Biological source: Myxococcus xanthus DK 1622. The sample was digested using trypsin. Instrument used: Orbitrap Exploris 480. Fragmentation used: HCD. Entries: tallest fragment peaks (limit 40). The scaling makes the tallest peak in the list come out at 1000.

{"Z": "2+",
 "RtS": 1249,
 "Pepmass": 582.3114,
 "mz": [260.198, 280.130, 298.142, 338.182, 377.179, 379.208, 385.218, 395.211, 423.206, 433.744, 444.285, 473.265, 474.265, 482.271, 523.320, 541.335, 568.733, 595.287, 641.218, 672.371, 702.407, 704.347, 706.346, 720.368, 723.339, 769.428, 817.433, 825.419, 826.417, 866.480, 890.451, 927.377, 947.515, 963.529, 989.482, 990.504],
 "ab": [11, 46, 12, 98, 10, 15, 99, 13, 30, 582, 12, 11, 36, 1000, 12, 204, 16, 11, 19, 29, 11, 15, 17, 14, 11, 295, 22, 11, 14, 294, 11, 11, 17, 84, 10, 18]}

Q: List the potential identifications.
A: EAPPPMPPSLK
Confidence: 99%
Not ruled out: -

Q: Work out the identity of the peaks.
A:
y2 260.20
y4 444.29
y5 541.34
y6 672.37
y7 769.43
y7++ 385.22
y8 866.48
y8++ 433.74
y9 963.53
y9++ 482.27
b3 298.14
y5-H2O 523.32
y9-H2O++ 473.27
b3-H2O 280.13
b4-H2O 377.18
internal PPPM 423.21

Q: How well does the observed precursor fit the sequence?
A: The computed m/z is 582.3101; the error is therefore +2.2 ppm.

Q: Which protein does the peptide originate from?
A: Adventurous-gliding motility protein Z (aglZ, Q1D823), residues 142 to 152.